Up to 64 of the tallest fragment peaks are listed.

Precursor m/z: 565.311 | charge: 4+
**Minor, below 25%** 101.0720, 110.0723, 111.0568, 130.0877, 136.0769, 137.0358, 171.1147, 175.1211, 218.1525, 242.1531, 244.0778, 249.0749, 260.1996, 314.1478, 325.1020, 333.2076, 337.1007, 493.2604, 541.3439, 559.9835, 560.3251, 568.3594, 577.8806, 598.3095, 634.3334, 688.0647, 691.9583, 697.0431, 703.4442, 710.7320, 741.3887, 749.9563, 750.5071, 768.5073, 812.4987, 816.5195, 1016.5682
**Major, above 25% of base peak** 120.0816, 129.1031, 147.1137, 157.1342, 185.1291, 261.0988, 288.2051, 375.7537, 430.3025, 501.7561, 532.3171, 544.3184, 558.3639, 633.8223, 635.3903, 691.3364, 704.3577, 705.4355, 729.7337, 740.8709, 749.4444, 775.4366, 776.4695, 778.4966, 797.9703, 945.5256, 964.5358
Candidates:
1) AGGLRLPLVDATEGEREYLAK	very strong, 99%
Elemental formula: C99H164N28O32
Theoretical neutral mass: 2257.2066 Da
Share of listed intensity explained: 32%
Source protein: 4-hydroxy-tetrahydrodipicolinate synthase (dapA, A0A8S0X6H2)
Residues: 267-287
Species: Acididesulfobacillus acetoxydans
Order taken from the database: G3-L6, T12-L19
Ions assigned: 147.1137 = y1, 218.1525 = y2, 598.3095 = y10(2+), 633.8223 = y11(2+), 691.3364 = y12(2+), 740.8709 = y13(2+), 710.7320 = y19(3+), 729.7337 = y20(3+), 568.3594 = b6, 333.2076 = b7(2+), 778.4966 = b8, 532.3171 = b11(2+), 129.1031 = y1-H2O, 130.0877 = y1-NH3, 111.0568 = b2-H2O, 101.0720 = a2, 750.5071 = a8, 136.0769 = immonium Y

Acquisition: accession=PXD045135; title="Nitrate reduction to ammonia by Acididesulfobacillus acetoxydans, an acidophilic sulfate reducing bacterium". The sample was sourced from Acididesulfobacillus acetoxydans. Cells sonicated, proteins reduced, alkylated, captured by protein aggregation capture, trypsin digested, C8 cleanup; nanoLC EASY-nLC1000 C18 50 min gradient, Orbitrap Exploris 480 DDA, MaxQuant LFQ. The enzyme used for digestion was trypsin. The fragmentation method was HCD, and the measurements were made on Orbitrap Exploris 480.